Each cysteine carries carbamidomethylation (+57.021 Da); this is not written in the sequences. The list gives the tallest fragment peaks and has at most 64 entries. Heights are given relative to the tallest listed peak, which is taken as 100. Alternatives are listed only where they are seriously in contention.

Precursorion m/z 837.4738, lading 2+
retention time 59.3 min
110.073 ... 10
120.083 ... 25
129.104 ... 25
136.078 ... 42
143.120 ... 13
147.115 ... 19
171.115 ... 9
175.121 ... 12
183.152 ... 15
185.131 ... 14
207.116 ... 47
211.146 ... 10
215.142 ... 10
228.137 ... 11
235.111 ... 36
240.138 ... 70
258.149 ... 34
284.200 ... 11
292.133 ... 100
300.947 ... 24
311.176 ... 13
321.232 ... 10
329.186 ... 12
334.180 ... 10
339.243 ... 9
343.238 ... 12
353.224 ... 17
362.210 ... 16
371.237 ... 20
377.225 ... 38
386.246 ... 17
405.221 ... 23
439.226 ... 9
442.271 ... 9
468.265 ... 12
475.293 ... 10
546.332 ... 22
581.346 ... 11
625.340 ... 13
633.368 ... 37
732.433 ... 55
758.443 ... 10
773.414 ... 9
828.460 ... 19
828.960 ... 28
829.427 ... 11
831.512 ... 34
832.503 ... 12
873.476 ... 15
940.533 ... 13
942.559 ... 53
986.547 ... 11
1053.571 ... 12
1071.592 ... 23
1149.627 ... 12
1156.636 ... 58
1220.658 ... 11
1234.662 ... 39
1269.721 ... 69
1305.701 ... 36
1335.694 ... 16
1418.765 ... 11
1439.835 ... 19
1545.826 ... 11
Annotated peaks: y1 175.121 | y6 758.443 | y7 873.476 | y8 986.547 | y9 1149.627 | y10 1220.658 | y11 1335.694 | y13 1545.826 | y13 2+ 773.414 | b3 339.243 | b3-H2O 321.232 | precursor-H2O 2+ 828.460 | precursor-NH3 2+ 828.960 | Imm-Y 136.078
Rank 1: KPIDAYLDIEDIIR
Est. probability: 0.90
Other possibilities: none close
Modifications: none
Elemental formula: C76H124N18O24
Share of listed intensity explained: 15%
Bond coverage: 8 of 13
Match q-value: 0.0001
Observed mass: 1672.933 Da
Order not fixed by the main ion series: P2-I3, I9-I13
Another precursor seems to contribute: ASVIAYEPIWAIGTGK, 2+, precursor 838.47. Ions: y1 147.115 | b3 258.149 | b5 442.271 | y5 475.293 | y6 546.332 | y10 1071.592 | y11 1234.662 | y12 1305.701

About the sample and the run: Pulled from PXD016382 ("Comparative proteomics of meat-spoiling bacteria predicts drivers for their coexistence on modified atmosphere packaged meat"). Sample conditions: material: bacterial cells; medium: meat simulation medium; time: exponential growth phase. Proteins were cut into peptides with trypsin. Recorded with HCD fragmentation (instrument: Q Exactive HF-X).